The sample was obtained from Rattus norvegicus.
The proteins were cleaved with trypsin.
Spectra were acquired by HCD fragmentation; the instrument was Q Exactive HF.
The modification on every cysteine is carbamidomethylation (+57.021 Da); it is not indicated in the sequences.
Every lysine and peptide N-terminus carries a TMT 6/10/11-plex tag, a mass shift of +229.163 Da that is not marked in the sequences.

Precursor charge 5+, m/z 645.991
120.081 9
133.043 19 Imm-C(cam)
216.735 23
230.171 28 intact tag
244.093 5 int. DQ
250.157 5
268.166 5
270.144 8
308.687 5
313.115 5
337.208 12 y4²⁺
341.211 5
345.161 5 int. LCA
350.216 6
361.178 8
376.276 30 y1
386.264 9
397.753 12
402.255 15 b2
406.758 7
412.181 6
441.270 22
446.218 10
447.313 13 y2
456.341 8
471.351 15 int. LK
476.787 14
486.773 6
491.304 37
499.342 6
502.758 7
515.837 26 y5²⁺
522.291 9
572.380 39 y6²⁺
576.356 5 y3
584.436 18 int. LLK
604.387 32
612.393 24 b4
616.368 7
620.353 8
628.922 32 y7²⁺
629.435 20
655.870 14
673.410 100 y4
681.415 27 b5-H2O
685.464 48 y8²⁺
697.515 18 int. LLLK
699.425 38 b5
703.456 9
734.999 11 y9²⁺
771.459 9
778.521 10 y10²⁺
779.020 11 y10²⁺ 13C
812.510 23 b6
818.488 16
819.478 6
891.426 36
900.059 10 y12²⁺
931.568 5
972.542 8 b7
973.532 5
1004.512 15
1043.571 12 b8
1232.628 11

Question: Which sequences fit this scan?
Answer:
- ATPLSLCALTAVDQSVLLLKPEAK (prob. 99%)
Probable second peptide in the scan: LICCDILDVLDK [z=3] - b2 456.341, y2 491.304, y3 604.387, b3 616.368, y4 703.456, y5 818.488, b5 891.426, y6 931.568, b6 1004.512, b8 1232.628